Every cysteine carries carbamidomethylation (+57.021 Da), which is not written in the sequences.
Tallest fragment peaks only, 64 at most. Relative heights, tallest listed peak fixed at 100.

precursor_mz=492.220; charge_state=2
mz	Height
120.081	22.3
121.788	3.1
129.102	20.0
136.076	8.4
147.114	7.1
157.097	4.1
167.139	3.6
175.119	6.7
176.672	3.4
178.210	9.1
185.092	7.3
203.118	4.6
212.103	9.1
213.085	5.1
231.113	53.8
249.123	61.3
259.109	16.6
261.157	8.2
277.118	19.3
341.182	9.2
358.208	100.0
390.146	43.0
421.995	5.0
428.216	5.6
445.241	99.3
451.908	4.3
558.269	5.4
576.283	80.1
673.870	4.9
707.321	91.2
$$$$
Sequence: EFMMSPNK
Probability correct: 99%
Theoretical neutral mass: 982.4252 Da
Explained intensity: 84%
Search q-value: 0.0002
Order not shown by the fragments: E1-F2
Peak assignments: 147.114: y1, 261.157: y2, 358.208: y3, 445.241: y4, 576.283: y5, 707.321: y6, 277.118: b2, 129.102: y1-H2O, 341.182: y3-NH3, 428.216: y4-NH3, 558.269: y5-H2O, 259.109: b2-H2O, 390.146: b3-H2O, 249.123: a2, 157.097: int SP-CO, 185.092: int SP, 212.103: int PN, 120.081: imm F

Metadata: The study covers Spodoptera frugiperda and Trichoplusia ni. Sample conditions: strain: High Five; material: cells; extract: tryptic peptides, high pH reversed-phase prefractionated; method: MaxQuant Andromeda peak list, HCD FTMS. Proteins were subjected to digestion with trypsin. The peak lists were processed by MaxQuant, which moves fragments of known charge to their 1+ m/z.